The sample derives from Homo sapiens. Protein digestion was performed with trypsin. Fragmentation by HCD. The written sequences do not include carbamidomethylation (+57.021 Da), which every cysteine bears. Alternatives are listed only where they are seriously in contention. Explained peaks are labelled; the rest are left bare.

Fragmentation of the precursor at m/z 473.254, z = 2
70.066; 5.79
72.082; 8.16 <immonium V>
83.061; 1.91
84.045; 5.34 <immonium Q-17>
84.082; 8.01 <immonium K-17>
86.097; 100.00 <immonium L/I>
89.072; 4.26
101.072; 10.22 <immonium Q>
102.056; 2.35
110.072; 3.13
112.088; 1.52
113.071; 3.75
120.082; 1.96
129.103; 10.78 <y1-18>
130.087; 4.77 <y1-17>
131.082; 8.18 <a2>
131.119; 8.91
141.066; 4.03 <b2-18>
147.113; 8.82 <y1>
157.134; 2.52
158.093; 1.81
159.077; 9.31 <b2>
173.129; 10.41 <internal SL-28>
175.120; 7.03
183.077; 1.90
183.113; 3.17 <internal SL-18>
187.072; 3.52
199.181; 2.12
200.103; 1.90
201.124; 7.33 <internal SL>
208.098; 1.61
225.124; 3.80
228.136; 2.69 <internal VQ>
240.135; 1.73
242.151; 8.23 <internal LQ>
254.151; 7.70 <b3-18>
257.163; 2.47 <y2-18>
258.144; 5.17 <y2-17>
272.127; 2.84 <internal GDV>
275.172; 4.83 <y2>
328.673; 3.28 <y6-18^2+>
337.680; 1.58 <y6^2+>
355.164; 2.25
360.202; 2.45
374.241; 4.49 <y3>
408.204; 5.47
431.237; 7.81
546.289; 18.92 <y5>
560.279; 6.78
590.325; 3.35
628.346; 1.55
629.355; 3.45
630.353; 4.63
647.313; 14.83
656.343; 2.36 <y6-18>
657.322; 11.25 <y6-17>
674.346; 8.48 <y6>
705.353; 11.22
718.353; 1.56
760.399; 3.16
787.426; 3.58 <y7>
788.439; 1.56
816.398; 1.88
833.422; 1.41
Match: ASLQGDVQK (99%)
PTMs: none | Elemental formula: C39H68N12O15 | Theoretical neutral mass: 944.4927 Da | Share of listed intensity explained: 68% | Backbone bonds with an ion: 6 of 8 | Source protein: Kinetochore protein NDC80 homolog (NDC80, O14777) | Location: 301-309